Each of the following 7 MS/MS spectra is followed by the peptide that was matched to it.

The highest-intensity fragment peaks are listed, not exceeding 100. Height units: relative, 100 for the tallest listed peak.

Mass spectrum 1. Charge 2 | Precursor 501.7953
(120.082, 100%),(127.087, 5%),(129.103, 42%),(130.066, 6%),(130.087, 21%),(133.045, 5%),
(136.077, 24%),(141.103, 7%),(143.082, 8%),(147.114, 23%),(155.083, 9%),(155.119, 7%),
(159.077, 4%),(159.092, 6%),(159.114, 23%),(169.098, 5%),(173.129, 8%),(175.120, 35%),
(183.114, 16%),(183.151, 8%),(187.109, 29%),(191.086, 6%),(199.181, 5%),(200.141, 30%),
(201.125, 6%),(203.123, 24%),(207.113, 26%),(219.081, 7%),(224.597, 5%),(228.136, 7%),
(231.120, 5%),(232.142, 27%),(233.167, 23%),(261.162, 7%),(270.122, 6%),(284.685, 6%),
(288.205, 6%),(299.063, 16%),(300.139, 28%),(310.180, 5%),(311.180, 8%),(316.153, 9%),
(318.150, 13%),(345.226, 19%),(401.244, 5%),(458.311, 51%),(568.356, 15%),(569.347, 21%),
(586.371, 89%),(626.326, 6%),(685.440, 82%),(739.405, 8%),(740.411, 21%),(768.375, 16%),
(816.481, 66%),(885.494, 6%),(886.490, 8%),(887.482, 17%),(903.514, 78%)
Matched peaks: 175.120 = y1 +R | 232.142 = y2 +G | 345.226 = y3 +L | 458.311 = y4 +L | 586.371 = y5 +Q | 685.440 = y6 +V | 816.481 = y7 +M | 903.514 = y8 +S | 187.109 = b2 +VS | 318.150 = b3 +M | 569.347 = y5-17 | 886.490 = y8-17 | 169.098 = b2-18 | 300.139 = b3-18 | 159.114 = a2 | 191.086 = int. SM-28 | 200.141 = int. VQ-28 | 203.123 = int. MV-28 | 219.081 = int. SM | 228.136 = int. VQ | 231.120 = int. MV
Peptide: VSMVQLLGR
ID confidence: 99%
Not ruled out: none
Elemental formula: C43H79N13O12S; Error: +6.8 ppm; Bond coverage: 8 of 8

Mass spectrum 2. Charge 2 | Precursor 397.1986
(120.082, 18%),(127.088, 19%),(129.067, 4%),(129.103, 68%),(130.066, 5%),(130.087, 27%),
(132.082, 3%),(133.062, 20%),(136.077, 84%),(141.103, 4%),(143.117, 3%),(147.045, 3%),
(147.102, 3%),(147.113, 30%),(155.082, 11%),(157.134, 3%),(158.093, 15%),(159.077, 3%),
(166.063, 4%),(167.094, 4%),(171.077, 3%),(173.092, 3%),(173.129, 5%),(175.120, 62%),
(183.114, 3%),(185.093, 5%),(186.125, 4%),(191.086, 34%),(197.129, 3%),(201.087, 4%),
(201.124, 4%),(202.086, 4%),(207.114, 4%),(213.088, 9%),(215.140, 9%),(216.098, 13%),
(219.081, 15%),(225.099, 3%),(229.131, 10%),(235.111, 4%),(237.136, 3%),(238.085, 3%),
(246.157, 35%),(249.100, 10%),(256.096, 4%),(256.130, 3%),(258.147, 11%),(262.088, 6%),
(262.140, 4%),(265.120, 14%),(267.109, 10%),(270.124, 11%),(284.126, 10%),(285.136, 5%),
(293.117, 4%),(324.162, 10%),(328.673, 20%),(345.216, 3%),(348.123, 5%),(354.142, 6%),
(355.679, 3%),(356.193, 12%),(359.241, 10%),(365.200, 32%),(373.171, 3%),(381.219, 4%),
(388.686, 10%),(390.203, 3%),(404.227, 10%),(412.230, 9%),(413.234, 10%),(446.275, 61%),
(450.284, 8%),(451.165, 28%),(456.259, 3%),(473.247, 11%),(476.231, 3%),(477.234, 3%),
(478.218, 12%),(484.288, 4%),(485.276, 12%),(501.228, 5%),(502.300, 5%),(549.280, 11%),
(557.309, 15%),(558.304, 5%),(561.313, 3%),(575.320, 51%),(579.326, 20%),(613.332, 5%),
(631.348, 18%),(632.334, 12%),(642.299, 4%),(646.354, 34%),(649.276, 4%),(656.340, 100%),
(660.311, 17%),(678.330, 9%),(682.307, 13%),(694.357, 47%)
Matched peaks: 175.120 = y1 +R | 246.157 = y2 +A | 359.241 = y3 +I | 446.275 = y4 +S | 575.320 = y5 +E | 646.354 = y6 +A | 219.081 = b2 +M(+15.99)A | 348.123 = b3 +E | 158.093 = y1-17 | 229.131 = y2-17 | 557.309 = y5-18 | 155.082 = b2-64 | 284.126 = b3-64 | 191.086 = a2 | 365.200 = prec-64^2 | 388.686 = prec-17^2
Peptide: M(+15.99)AESIAR
ID confidence: 99%
Not ruled out: none
Elemental formula: C31H56N10O12S; Error: +3.3 ppm; Bond coverage: 6 of 6

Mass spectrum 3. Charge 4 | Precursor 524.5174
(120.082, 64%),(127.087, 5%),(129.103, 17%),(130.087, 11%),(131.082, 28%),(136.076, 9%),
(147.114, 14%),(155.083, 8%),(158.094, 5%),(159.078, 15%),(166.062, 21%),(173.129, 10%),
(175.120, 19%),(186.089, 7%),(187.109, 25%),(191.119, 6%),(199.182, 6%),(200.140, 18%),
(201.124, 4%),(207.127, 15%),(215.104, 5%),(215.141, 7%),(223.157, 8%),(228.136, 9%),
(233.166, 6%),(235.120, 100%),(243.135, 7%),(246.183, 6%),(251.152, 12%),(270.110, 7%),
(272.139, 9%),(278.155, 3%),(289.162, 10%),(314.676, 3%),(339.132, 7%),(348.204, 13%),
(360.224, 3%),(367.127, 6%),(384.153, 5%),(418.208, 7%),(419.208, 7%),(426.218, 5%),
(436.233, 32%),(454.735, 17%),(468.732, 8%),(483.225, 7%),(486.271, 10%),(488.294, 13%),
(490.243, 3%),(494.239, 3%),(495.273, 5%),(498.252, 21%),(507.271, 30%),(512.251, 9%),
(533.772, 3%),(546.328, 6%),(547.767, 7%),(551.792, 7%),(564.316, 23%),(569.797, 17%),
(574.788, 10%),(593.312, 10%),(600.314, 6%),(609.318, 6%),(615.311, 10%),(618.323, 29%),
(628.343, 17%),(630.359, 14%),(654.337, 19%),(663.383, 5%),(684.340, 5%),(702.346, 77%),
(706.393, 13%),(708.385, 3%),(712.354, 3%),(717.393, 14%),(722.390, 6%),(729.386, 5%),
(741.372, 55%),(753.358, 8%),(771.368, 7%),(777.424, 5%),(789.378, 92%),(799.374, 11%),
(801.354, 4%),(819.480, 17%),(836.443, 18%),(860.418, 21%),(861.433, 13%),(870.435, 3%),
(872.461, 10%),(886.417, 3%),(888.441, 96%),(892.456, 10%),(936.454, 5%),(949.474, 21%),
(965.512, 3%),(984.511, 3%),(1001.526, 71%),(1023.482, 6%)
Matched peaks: 175.120 = y1 +R | 289.162 = y2 +N | 436.233 = y3 +F | 507.271 = y4 +A | 654.337 = y5 +F | 741.372 = y6 +S | 888.441 = y7 +F | 1001.526 = y8 +L | 569.797 = y9^2 +H | 618.323 = y10^2 +P | 159.078 = b2 +AS | 860.418 = b8 | 547.767 = b10^2 +PH | 158.094 = y1-17 | 272.139 = y2-17 | 419.208 = y3-17 | 490.243 = y4-17 | 870.435 = y7-18 | 609.318 = y10-18^2 | 712.354 = b13-18^2 | 131.082 = a2 | 348.204 = int. PHL | 486.271 = int. TIRD | 495.273 = int. PHLF | 120.082 = imm. F
Peptide: ASSETIRDPHLFSFAFNR
ID confidence: 99%
Not ruled out: none
Elemental formula: C94H139N27O28; Error: +5.8 ppm; Bond coverage: 11 of 17

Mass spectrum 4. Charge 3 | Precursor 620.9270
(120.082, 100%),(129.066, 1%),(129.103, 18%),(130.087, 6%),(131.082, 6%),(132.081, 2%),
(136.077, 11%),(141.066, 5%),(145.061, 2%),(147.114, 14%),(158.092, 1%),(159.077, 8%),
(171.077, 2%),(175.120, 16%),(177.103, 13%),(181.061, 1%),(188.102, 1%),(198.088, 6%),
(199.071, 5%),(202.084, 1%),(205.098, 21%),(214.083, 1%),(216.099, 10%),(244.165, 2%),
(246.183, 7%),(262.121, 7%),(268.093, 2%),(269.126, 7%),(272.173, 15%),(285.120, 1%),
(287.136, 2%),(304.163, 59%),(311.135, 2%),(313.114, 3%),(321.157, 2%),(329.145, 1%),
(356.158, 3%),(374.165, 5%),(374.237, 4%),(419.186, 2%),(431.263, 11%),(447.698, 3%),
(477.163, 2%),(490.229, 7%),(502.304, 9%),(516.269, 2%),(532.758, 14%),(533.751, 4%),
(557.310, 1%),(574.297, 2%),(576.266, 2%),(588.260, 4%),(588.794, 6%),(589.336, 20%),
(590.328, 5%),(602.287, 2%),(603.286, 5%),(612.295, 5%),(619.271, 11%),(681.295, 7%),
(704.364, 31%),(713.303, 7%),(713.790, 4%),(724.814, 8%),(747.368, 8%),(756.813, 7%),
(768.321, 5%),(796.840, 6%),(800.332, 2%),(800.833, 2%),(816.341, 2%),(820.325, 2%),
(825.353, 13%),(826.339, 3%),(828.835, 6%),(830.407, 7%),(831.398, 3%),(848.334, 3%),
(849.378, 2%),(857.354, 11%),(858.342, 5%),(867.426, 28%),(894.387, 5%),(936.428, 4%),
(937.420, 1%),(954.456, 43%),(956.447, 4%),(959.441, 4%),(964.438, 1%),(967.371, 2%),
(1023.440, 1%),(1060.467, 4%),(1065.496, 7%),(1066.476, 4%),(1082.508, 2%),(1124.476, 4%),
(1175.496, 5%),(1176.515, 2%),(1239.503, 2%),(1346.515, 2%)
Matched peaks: 175.120 = y1 +R | 304.163 = y2 +E | 419.186 = y3 +D | 490.229 = y4 +A | 619.271 = y5 +E | 747.368 = y6 +K | 894.387 = y7 +M(+15.99) | 447.698 = y7^2 | 1023.440 = y8 +E | 1124.476 = y9 +T | 1239.503 = y10 +D | 713.303 = y12^2 +GE | 756.813 = y13^2 +S | 800.332 = y14^2 +S | 828.835 = y15^2 +G | 857.354 = y16^2 +G | 205.098 = b2 +FG | 262.121 = b3 +G | 967.371 = b10 | 158.092 = y1-17 | 287.136 = y2-17 | 830.407 = y7-64 | 959.441 = y8-64 | 681.295 = y12-64^2 | 724.814 = y13-64^2 | 796.840 = y15-64^2 | 825.353 = y16-64^2 | 848.334 = y16-18^2 | 820.325 = b9-18 | 177.103 = a2 | 202.084 = int. GGS | 120.082 = imm. F | 800.833 = y14^2+i
Peptide: FGGSSGEDTEM(+15.99)KEADER
ID confidence: 99%
Not ruled out: none
Elemental formula: C73H113N21O34S; Error: +6.0 ppm; Bond coverage: 15 of 16

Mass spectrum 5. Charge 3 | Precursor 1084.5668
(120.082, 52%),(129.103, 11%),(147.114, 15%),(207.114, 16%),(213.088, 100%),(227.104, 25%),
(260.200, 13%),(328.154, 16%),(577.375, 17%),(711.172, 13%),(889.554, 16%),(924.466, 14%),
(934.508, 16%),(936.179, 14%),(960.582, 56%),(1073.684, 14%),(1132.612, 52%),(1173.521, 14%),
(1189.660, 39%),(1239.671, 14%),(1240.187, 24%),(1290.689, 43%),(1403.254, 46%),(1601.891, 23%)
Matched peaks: 147.114 = y1 +K | 260.200 = y2 +L | 577.375 = y5 +AFV | 889.554 = y8 +ALQ | 960.582 = y9 +A | 1073.684 = y10 +L | 1132.612 = y22^2 | 1239.671 = y24^2 +TI | 1403.254 = y27^2 +PET | 129.103 = y1-18 | 207.114 = a2 | 213.088 = int. PD | 227.104 = int. PE | 328.154 = int. PET | 120.082 = imm. F
Peptide: FSPDPETTIGLVQHEGGPC(+57.02)GVLAALQAFVLK
ID confidence: 90%
Not ruled out: none
Elemental formula: C147H231N37O44S; Error: +2.7 ppm; Bond coverage: 9 of 30

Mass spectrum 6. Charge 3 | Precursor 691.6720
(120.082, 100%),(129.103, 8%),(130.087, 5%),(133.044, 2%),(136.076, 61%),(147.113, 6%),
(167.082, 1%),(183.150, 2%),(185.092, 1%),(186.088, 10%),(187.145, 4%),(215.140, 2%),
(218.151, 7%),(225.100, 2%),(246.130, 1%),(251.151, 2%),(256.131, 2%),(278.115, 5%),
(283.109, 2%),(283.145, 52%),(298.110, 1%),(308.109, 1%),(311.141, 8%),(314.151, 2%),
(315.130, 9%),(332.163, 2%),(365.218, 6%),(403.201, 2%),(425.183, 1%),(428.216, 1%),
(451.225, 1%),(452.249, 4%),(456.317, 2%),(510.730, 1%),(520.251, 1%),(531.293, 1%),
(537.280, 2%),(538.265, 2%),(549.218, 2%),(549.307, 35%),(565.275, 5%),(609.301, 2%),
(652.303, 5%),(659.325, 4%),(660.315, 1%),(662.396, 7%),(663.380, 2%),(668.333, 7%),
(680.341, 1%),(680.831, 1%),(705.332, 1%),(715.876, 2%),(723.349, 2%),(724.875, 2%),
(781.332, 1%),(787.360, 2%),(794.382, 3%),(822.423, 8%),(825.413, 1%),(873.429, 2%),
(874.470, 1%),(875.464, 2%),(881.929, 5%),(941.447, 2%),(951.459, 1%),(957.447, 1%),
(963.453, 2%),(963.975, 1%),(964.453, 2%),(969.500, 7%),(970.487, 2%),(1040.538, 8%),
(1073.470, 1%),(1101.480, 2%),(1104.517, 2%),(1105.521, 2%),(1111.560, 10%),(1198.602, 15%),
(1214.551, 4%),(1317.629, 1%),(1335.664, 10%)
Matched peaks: 147.113 = y1 +K | 218.151 = y2 +A | 365.218 = y3 +F | 452.249 = y4 +S | 549.307 = y5 +P | 662.396 = y6 +L | 822.423 = y7 +C(+57.02) | 969.500 = y8 +F | 1040.538 = y9 +A | 1111.560 = y10 +A | 1198.602 = y11 +S | 1335.664 = y12 +H | 668.333 = y12^2 | 724.875 = y13^2 +I | 881.929 = y16^2 +NAE | 963.453 = y17^2 +Y | 311.141 = b2 +FY | 425.183 = b3 +N | 1104.517 = b10 | 129.103 = y1-18 | 130.087 = y1-17 | 531.293 = y5-18 | 403.201 = y7-17^2 | 951.459 = y8-18 | 1317.629 = y12-18 | 659.325 = y12-18^2 | 715.876 = y13-18^2 | 873.429 = y16-17^2 | 283.145 = a2 | 167.082 = int. PS-18 | 185.092 = int. PS | 186.088 = int. NA | 225.100 = int. HS | 251.151 = int. IH | 278.115 = int. YN | 308.109 = int. FC(+57.02) | 314.151 = int. PSF-18 | 315.130 = int. NAE | 332.163 = int. PSF | 428.216 = int. NAEI | 120.082 = imm. F | 133.044 = imm. C(cam) | 136.076 = imm. Y | 1105.521 = b10+i
Peptide: FYNAEIHSAAFC(+57.02)LPSFAK
ID confidence: 99%
Not ruled out: none
Elemental formula: C97H137N23O26S; Error: +5.6 ppm; Bond coverage: 16 of 17

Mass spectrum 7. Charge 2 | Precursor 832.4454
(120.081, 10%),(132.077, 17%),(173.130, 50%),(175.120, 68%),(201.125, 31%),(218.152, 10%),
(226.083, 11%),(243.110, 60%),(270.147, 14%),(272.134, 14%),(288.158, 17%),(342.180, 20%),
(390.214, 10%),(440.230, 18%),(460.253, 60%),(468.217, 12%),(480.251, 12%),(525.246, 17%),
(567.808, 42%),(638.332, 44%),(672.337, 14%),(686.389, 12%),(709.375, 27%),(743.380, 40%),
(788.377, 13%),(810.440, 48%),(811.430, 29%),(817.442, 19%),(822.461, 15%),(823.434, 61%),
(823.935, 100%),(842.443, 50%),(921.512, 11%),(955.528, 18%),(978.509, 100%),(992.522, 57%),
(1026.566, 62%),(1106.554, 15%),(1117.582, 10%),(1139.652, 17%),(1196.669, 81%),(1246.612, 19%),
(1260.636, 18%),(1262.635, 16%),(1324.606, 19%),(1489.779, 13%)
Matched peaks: 175.120 = y1 +R | 460.253 = y4 +TSP | 672.337 = y6 +PD | 743.380 = y7 +A | 842.443 = y8 +V | 955.528 = y9 +L | 1026.566 = y10 +A | 1139.652 = y11 +I | 1196.669 = y12 +G | 468.217 = b5 | 525.246 = b6 +G | 638.332 = b7 +I | 709.375 = b8 +A | 822.461 = b9 +L | 921.512 = b10 +V | 1489.779 = b16 | 342.180 = y3-17 | 440.230 = a5 | 823.434 = prec-18^2 | 823.935 = prec-17^2
Peptide: AASTHGIALVAPDTSPR
ID confidence: 99%
Not ruled out: none
Elemental formula: C71H118N22O24; Error: +4.4 ppm; Bond coverage: 9 of 16

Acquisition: Organism: Arabidopsis thaliana. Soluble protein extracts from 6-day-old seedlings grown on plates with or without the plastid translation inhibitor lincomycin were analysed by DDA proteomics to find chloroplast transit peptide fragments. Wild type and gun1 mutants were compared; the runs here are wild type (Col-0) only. Cleavage enzyme: trypsin. For these measurements the instrument was Q Exactive.